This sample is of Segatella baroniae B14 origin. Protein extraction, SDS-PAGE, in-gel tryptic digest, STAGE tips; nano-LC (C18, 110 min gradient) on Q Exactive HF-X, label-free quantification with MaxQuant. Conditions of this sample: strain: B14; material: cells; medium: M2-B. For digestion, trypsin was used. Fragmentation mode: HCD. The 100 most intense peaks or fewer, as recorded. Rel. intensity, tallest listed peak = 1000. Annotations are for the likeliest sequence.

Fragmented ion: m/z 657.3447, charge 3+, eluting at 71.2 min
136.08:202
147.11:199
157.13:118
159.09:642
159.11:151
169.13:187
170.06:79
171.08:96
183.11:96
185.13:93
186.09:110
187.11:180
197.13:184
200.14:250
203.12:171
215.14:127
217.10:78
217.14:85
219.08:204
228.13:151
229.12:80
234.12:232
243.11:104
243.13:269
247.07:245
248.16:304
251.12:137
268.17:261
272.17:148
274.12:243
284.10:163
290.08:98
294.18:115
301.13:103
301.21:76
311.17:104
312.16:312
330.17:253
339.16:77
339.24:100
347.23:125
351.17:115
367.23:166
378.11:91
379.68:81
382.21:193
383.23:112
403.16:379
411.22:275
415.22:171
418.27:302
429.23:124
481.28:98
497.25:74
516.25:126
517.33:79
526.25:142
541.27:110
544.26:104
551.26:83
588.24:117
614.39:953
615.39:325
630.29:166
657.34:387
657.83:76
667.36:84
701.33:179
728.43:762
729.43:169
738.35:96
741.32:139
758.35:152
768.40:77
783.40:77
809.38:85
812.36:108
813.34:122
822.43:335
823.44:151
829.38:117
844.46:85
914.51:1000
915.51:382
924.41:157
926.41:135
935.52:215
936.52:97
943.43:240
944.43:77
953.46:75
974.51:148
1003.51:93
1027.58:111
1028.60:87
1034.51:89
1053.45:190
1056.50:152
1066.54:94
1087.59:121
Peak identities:
914.51  y8
614.39  y6
728.43  y7
159.09  imm W
657.34  parent^3+
915.51  y8 isotope
403.16  b3
615.39  y6 isotope
248.16  y2
418.27  y4
268.17  int(PVA)
274.12  b2
943.43  b9
147.11  y1
382.21  int(NPVA)
701.33  b6
729.43  y7 isotope
367.23  int(PVAV)
630.29  b5
1056.50  b10
758.35  b7
741.32  b7-NH3
926.41  b9-NH3
516.25  b4
347.23  y3
829.38  b8
812.36  b8-NH3
311.17  int(NPV)
243.11  int(NAG)
517.33  y5
944.43  b9 isotope
497.25  int(WNPV)
Top candidate: LC(cam)EINAGANIWNPVAVTK, 0.99
Mods: carbamidomethylation on C2 | Chemical formula: C87H140N24O26S | Intensity explained: 49% | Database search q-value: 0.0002 | Protein: Outer membrane protein (PBR_0606, D8DZK0) | Location: 957-974 | Protein's organism: Segatella baroniae | Order not shown by the fragments: L1-C2